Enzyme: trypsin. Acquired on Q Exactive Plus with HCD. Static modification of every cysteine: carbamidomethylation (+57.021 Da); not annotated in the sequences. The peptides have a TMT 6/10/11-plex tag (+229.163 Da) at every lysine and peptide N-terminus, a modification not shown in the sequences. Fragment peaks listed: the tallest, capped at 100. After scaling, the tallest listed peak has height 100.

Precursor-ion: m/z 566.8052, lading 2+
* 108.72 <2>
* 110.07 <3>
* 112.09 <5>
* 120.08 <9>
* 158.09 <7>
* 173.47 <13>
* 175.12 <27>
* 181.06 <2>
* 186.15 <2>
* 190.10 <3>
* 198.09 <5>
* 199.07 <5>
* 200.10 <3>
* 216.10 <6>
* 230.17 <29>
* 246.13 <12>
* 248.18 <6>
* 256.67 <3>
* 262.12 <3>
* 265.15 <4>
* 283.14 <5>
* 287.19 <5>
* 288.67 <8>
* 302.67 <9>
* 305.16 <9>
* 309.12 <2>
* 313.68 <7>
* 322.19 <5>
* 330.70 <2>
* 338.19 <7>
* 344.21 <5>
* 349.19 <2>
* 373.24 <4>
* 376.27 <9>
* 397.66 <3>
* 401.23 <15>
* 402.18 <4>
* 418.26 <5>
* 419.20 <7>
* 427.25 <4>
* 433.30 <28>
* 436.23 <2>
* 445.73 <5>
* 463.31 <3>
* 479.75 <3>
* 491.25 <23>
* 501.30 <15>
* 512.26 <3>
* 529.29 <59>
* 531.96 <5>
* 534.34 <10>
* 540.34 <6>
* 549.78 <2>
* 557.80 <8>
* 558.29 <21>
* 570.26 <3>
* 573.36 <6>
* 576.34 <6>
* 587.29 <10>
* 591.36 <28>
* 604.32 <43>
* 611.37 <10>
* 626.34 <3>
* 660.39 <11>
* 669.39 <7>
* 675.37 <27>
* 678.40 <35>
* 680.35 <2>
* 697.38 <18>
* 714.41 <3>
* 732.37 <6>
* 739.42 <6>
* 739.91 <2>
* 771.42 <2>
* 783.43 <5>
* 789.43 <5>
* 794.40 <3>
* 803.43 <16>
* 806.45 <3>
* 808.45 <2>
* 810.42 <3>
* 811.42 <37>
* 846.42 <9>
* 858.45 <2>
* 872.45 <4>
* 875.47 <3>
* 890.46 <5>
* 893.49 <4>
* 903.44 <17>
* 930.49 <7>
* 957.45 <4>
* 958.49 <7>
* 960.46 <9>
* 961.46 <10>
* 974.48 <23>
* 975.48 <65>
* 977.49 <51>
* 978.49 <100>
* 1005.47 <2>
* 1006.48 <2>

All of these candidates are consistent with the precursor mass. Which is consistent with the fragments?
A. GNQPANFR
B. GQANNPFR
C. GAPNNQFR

Option: A; peptide: GNQPANFR.

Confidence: 0.99
Identified fragments: {"y1 +R": 175.12, "y2 +F": 322.19, "y3 +N": 436.23, "y5 +PA": 604.32, "y6 +Q": 732.37, "y7 +N": 846.42, "b1 +G": 287.19, "b2 +N": 401.23, "b3 +Q": 529.29, "b4 +P": 626.34, "b5 +A": 697.38, "b6 +N": 811.42, "b7 +F": 958.49, "y1-NH3": 158.09, "y2-NH3": 305.16, "y3-NH3": 419.20, "y5-NH3": 587.29, "b3-NH3": 512.26, "b5-NH3": 680.35, "b6-NH3": 794.40, "a2": 373.24, "a3": 501.30, "a5": 669.39, "a6": 783.43, "a7": 930.49, "precursor-H2O^2+": 557.80, "precursor-NH3^2+": 558.29, "internal-PAN": 283.14, "immonium R-NH3": 112.09, "immonium F": 120.08, "whole tag": 230.17}